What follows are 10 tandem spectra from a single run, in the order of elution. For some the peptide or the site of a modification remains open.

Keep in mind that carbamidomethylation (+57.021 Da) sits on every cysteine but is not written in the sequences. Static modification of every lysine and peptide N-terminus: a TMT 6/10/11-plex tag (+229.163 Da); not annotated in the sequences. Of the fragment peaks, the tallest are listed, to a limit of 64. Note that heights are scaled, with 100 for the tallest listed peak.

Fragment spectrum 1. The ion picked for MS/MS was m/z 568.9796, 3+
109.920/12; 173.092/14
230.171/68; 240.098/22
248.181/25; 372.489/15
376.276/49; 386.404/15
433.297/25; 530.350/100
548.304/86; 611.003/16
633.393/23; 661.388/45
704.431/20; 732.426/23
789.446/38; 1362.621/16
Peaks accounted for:
376.276,y1
433.297,y2
530.350,y3
548.304,b4
661.388,b5
732.426,b6
789.446,b7
633.393,a5
704.431,a6
230.171,whole tag
ID: GFGGLAGP(ox)SGEPGK
Reliability: 0.70
Alternative assignments: something unlisted (0.30)

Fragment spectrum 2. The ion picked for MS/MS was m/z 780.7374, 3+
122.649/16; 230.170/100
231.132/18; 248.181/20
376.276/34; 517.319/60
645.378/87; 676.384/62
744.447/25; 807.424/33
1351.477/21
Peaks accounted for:
376.276,y1
676.384,y4
807.424,y5
517.319,b3
645.378,b4
744.447,b5
230.170,whole tag
ID: SSIQVSASGSTGEIMGNEK
Reliability: 0.90
Modified residues: only the fixed ones | Explained intensity: 84% | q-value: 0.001 | Specificity: one end was not made by the enzyme

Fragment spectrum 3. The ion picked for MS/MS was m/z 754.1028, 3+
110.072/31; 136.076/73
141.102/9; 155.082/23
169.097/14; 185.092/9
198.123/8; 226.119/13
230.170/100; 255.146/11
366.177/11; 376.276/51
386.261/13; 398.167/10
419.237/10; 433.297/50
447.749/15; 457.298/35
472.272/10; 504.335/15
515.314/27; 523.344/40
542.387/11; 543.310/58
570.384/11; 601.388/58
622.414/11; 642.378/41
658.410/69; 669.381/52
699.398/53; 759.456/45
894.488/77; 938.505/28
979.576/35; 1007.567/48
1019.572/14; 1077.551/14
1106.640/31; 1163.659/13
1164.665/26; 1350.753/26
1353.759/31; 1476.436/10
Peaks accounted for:
376.276,y1
433.297,y2
504.335,y3
601.388,y4
658.410,y5
759.456,y6
386.261,b2
669.381,b5
894.488,b8
1007.567,b9
1106.640,b10
1163.659,b11
979.576,a9
226.119,internal-GPA
230.170,whole tag
ID: VGP(ox)P(ox)GPAGIVGPAGLTGPAGK
Reliability: 0.70
Alternative assignments: something unlisted (0.30)

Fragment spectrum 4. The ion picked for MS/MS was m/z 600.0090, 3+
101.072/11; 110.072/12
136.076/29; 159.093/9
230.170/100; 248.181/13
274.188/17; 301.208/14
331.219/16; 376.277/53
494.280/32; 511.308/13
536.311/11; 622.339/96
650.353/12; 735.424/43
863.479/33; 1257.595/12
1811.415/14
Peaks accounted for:
376.277,y1
536.311,y2
650.353,y3
331.219,b1
494.280,b2
622.339,b3
735.424,b4
863.479,b5
101.072,Q immonium
136.076,Y immonium
230.170,whole tag
ID: TYQLQVLANCK via the M+2 peak
Reliability: 0.99
Modified residues: only the fixed ones | Explained intensity: 81% | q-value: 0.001 | Protein match: Serine hydroxymethyltransferase (shmt1, Q7SXN1) | Protein positions: 323-333 | Organism: Danio rerio

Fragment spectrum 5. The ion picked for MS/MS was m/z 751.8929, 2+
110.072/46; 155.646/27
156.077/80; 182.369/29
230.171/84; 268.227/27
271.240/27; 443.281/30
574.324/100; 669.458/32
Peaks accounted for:
156.077,y1
443.281,b2
574.324,b3
110.072,H immonium
230.171,whole tag
ID: VNMPYTEAVLH
Reliability: 0.65
Alternative assignments: VNMPYTEAVIH (0.10); something unlisted (0.25)
Mass alone cannot separate the I and L versions.

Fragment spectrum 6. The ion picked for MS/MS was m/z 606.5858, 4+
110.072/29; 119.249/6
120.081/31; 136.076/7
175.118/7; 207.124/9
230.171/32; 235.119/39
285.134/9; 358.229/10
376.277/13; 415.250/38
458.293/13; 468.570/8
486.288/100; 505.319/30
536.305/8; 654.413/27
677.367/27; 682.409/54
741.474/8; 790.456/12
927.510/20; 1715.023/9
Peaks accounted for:
376.277,y1
505.319,y2
677.367,y4
790.456,y5
927.510,y6
358.229,b1
415.250,b2
486.288,b3
682.409,b5
458.293,a3
654.413,a5
207.124,internal-PH-28
235.119,internal-PH
285.134,internal-HF
110.072,H immonium
120.081,F immonium
230.171,whole tag
ID: QGAPVVVSFPHFHLGDEK via the M+1 peak
Reliability: 0.99
Modified residues: only the fixed ones | Explained intensity: 90% | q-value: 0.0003 | Protein match: Lysosome membrane protein 2 isoform X1 (scarb2b, A0A2R8Q7M1) | Protein positions: 339-356 | Organism: Danio rerio

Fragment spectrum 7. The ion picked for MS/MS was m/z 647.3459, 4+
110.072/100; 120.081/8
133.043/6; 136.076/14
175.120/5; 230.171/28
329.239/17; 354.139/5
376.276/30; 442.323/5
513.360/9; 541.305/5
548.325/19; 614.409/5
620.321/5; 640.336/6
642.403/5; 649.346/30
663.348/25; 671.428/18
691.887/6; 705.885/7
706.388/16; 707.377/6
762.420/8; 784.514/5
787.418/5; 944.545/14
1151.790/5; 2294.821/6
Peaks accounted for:
376.276,y1
548.325,y3
663.348,y4
762.420,y5
329.239,b1
442.323,b2
513.360,b3
614.409,b4
671.428,b5
784.514,b6
944.545,b7
541.305,b8(2+)
649.346,b10(2+)
705.885,b11(2+)
787.418,b12(2+)
640.336,b10-18(2+)
354.139,internal-HTD
110.072,H immonium
133.043,C(cam) immonium
136.076,Y immonium
230.171,whole tag
706.388,b11(2+) M+1
ID: VIATGLCHTDLYHLVDGDK via the M+1 peak
Reliability: 0.99
Modified residues: only the fixed ones | Explained intensity: 89% | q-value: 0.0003 | Protein match: Alcohol dehydrogenase 8a (adh8a, Q6P0S5) | Protein positions: 41-59 | Organism: Danio rerio

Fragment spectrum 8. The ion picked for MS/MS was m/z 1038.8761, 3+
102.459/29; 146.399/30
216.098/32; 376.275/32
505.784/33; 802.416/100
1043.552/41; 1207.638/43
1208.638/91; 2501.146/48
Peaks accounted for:
376.275,y1
1207.638,y8
802.416,b5
1043.552,b7
216.098,internal-QS
1208.638,y8 M+1
ID: ITDENLQSQTTGLYIPEYEEALK via the M+1 peak
Reliability: 0.60
Alternative assignments: something unlisted (0.40)

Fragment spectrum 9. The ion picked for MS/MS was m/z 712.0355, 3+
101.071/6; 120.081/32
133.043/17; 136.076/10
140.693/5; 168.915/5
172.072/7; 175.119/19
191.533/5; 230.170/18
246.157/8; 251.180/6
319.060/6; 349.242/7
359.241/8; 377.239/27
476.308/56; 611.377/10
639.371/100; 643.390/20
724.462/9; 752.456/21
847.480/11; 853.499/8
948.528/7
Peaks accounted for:
175.119,y1
246.157,y2
359.241,y3
643.390,y6
847.480,y8
948.528,y9
377.239,b1
476.308,b2
639.371,b3
752.456,b4
853.499,b5
349.242,a1
611.377,a3
724.462,a4
172.072,internal-GN
120.081,F immonium
133.043,C(cam) immonium
136.076,Y immonium
230.170,whole tag
ID: FVYITGCDTGFGNLLAR via the M+1 peak
Reliability: 0.99
Modified residues: only the fixed ones | Explained intensity: 92% | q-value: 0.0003 | Protein match: Dehydrogenase/reductase SDR family member 9 (dhrs9, Q6PBR3) | Protein positions: 31-47 | Organism: Danio rerio

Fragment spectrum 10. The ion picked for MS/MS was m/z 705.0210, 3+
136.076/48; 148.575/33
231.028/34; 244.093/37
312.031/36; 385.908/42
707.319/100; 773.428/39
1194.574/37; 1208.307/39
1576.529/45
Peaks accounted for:
773.428,y7
707.319,b5
136.076,Y immonium
ID: ADM(ox)GSIQDYLQQITGAR via the M+1 peak
Reliability: 0.60
Alternative assignments: something unlisted (0.40)

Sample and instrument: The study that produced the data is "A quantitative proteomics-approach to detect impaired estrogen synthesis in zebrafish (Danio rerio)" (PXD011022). Sample origin: Danio rerio. Zebrafish were exposed for 21 days to the aromatase inhibitor fadrozole at 0, 0.1, 1 and 10 µg/L in a fish short-term reproduction assay to link aromatase inhibition with reproductive effects. Liver and gonad proteomes of each sex were quantified by TMT-6plex, with the dose groups and replicates pooled into one multiplexed run per tissue. Sample details: material: liver; time: 21 days exposure. Enzyme used for proteolysis: trypsin. Tandem mass spectra were obtained on Q Exactive.